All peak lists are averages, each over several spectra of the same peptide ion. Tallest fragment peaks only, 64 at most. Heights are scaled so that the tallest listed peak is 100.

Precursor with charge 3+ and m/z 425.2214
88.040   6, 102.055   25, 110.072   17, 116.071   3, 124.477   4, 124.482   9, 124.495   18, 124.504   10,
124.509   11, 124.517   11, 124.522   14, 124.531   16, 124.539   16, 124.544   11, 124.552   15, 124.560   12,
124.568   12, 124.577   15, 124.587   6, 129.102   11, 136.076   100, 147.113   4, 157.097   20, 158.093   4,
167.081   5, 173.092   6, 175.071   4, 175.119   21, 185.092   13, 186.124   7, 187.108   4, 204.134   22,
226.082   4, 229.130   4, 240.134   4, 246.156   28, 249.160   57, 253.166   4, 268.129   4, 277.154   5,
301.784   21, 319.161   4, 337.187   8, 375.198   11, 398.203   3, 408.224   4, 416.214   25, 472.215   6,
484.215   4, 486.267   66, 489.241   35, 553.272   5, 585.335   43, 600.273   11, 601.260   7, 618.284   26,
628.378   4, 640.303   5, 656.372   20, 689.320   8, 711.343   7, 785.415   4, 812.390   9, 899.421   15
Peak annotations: 175.119 y1, 246.156 y2, 375.198 y3, 489.241 y4, 618.284 y5, 689.320 y6, 186.124 b3++, 486.267 b4, 585.335 b5, 656.372 b6, 785.415 b7, 158.093 y1-NH3, 229.130 y2-NH3, 472.215 y4-NH3, 600.273 y5-H2O, 601.260 y5-NH3, 253.166 b2-NH3, 628.378 a6, 88.040 D immonium, 102.055 E immonium
Interpretation: LRTDVAENEAR (high, 99%)
Mods: none
Chemical formula: C51H88N18O20
Monoisotopic mass: 1272.6422 Da
Matched intensity: 37%
Cleavages seen: 8 of 10
Protein: tRNA1(Val) (adenine(37)-N6)-methyltransferase (yfiC, P31825)
Location: 190-200
Organism: Escherichia coli

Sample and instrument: organism=Escherichia coli. Method used for fragmentation: HCD.